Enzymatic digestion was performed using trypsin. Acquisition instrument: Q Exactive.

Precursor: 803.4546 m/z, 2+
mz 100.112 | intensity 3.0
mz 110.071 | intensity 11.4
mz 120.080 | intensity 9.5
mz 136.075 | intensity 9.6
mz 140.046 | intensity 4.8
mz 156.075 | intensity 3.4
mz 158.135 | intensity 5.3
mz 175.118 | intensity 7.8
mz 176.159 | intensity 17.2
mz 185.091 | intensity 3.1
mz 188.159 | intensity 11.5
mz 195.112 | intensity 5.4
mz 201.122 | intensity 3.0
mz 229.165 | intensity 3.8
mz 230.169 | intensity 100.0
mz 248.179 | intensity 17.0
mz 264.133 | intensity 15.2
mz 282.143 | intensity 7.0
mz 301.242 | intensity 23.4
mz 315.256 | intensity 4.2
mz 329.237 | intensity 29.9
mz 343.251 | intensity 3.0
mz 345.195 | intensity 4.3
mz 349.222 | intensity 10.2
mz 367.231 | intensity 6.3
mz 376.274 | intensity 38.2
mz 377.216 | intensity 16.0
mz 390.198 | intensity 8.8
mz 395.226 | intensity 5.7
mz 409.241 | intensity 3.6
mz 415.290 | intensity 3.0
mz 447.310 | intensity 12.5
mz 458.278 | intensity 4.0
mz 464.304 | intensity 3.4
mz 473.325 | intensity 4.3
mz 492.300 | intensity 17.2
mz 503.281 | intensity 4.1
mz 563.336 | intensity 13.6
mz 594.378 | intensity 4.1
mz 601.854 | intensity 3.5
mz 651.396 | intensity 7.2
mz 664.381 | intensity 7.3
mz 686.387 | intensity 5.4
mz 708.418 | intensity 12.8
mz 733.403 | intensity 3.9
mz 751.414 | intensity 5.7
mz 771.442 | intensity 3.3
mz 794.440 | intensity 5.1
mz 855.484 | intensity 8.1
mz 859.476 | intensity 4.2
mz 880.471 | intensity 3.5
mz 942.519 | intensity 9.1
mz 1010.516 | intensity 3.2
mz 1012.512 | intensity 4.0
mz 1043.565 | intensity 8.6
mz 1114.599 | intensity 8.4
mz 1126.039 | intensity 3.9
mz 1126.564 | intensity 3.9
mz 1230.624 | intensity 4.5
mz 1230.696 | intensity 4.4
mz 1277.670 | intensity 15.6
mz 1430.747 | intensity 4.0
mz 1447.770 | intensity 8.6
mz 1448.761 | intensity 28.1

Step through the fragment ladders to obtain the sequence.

The precursor, m/z 803.4546 with charge state 2+, has neutral mass 1604.895 Da.

y ladder, read from the C-terminal end, beginning with water plus a proton (19.018):
y1 376.274: +357.256 = K(+229.16)
y2 447.310: +71.036 = A
y3 594.378: +147.068 = F
y4 651.396: +57.018 = G
y5 708.418: +57.022 = G
y6 855.484: +147.066 = F
y7 942.519: +87.035 = S
y8 1043.565: +101.046 = T
y9 1114.599: +71.034 = A
y10 1277.670: +163.071 = Y
The last y ion falls 328.23 short of MH+, which corresponds to V with the terminal +229.16

b ladder (N-terminus first), start = proton (1.007):
b1 329.237: +328.230 = V with the terminal +229.16
b2 492.300: +163.063 = Y
b3 563.336: +71.036 = A
b4 664.381: +101.045 = T
b5 751.414: +87.033 = S
b(n) 1012.512: +261.098 = a mass that would fit C(+57.02) + T, or F + N, or M(+15.99) + N
b(n) 1230.624: +218.112 = a mass that would fit A + F
Remaining mass between the last b ion and MH+ - H2O: 357.27 = K(+229.16)

Peptide: [+229.1629]-VYATSFGGFAK[+229.1629] | calculated mass: 1604.897 Da.

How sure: 0.99
Peak annotations: y1 376.274, y2 447.310, y3 594.378, y4 651.396, y5 708.418, y6 855.484, y7 942.519, y8 1043.565, y9 1114.599, y10 1277.670, b1 329.237, b2 492.300, b3 563.336, b4 664.381, b5 751.414, b8 1012.512, b10 1230.624, b5-H2O 733.403, b6-H2O 880.471, a1 301.242, a2 464.304, parent-H2O^2 794.440, immonium F 120.080, immonium Y 136.075, cleaved tag 230.169